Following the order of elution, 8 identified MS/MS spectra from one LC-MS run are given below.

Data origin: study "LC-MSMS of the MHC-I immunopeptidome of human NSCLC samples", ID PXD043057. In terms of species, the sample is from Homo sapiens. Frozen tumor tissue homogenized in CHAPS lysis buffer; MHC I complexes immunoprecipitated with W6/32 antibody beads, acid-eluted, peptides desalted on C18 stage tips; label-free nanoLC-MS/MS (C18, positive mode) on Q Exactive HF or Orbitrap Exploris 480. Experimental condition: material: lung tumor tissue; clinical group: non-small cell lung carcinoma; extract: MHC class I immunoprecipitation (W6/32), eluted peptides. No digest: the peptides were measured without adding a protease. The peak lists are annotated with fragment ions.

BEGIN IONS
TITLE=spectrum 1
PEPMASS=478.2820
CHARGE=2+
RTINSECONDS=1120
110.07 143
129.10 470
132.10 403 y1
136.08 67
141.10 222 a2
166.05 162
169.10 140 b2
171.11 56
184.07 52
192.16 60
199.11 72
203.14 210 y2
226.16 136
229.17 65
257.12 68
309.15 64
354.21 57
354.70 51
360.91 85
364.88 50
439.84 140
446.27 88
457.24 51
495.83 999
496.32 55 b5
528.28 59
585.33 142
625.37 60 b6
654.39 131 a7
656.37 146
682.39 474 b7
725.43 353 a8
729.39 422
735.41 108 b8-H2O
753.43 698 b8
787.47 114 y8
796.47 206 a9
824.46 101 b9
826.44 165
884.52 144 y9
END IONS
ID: APKKAEGAAL [99%]
Molecular formula: C42H74N12O13
Theoretical neutral mass: 954.5498 Da
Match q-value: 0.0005

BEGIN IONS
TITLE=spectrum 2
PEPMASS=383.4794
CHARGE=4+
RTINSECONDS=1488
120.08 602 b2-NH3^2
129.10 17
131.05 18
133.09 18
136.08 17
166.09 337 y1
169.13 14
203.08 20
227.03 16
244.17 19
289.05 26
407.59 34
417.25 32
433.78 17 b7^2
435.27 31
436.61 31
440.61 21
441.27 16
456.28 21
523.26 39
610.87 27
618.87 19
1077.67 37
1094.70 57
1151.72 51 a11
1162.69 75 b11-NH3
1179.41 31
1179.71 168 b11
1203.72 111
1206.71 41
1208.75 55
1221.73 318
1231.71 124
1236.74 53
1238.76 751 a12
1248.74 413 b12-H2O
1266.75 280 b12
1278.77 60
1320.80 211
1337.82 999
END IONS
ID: RVIRGQRKGAGSVF [90%]
Molecular formula: C66H115N25O17
Theoretical neutral mass: 1529.8903 Da
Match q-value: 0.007

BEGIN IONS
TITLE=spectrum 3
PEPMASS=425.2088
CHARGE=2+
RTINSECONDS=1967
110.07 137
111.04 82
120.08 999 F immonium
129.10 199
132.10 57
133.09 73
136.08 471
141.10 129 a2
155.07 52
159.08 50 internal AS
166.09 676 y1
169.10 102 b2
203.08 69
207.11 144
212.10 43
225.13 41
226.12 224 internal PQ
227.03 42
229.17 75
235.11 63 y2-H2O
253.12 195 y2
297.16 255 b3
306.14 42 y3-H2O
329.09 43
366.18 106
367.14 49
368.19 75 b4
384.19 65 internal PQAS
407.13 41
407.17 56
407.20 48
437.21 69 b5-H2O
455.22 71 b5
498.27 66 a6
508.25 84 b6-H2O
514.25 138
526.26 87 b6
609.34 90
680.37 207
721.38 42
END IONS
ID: APQASAASF [99%]
Molecular formula: C37H56N10O13
Theoretical neutral mass: 848.4028 Da
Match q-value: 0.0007

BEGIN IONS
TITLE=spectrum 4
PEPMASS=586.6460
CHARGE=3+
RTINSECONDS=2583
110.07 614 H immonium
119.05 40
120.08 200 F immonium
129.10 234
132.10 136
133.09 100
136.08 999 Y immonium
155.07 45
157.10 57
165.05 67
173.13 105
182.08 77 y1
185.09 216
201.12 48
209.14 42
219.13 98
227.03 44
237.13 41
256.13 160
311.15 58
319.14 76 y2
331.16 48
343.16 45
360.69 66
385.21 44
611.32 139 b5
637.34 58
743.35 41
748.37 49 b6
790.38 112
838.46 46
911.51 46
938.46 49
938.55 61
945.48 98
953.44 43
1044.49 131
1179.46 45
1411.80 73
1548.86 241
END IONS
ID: LPREDHLFRKFHY [90%]
Molecular formula: C83H120N24O19
Theoretical neutral mass: 1756.9162 Da
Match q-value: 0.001

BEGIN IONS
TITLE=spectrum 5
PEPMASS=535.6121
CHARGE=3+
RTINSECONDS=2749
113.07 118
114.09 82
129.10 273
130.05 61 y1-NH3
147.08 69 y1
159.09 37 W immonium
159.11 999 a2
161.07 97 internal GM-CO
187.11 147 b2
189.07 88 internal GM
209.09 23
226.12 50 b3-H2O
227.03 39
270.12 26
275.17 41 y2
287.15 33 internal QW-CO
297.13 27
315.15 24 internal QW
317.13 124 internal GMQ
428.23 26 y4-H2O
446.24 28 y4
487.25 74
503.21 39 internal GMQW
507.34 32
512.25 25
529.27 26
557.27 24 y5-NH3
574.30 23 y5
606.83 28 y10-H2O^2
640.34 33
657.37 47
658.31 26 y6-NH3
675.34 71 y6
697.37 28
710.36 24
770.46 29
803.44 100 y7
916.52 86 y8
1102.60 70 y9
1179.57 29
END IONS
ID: SVGMQWLKTQGNKQ [99%]
Molecular formula: C69H113N21O21S
Theoretical neutral mass: 1603.8141 Da
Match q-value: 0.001

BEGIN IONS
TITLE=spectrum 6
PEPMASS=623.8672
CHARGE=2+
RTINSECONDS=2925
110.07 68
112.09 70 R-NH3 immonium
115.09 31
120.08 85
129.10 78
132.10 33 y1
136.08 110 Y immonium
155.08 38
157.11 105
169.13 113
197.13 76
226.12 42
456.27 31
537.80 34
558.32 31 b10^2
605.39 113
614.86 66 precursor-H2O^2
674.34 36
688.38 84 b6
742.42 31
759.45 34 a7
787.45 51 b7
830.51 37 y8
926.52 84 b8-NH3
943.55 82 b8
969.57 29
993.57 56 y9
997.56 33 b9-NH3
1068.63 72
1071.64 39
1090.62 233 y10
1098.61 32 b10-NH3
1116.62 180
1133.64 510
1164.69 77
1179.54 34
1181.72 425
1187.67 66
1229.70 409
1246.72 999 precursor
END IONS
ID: RPYLSAVRATL [99%]
Molecular formula: C56H95N17O15
Theoretical neutral mass: 1245.7194 Da
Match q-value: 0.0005

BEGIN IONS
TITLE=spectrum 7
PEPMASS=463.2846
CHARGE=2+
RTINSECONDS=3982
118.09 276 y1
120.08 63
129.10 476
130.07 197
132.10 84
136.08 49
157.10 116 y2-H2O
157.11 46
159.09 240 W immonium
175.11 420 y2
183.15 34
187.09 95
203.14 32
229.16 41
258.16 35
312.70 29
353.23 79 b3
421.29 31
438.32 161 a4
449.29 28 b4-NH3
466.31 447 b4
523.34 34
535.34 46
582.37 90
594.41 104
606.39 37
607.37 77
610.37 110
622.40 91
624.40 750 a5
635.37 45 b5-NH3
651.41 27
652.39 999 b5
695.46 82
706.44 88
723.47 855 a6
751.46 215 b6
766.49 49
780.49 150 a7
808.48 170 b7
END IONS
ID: RPVLWVGV [99%]
Molecular formula: C45H72N12O9
Theoretical neutral mass: 924.5545 Da
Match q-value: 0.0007

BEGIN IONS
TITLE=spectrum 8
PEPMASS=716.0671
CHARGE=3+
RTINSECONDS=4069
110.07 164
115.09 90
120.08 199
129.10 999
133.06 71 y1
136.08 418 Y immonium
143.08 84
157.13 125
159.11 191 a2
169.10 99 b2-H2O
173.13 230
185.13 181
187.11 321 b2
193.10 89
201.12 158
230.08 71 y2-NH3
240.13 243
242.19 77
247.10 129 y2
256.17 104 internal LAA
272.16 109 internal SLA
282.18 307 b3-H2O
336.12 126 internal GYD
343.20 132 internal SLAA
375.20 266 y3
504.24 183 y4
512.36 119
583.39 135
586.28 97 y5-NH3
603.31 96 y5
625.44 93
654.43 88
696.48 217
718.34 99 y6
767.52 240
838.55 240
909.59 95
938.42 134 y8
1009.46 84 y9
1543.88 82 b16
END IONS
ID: VSLAALKKALAAAGYDVEKNN [90%]
Molecular formula: C95H160N26O30
Theoretical neutral mass: 2145.1794 Da
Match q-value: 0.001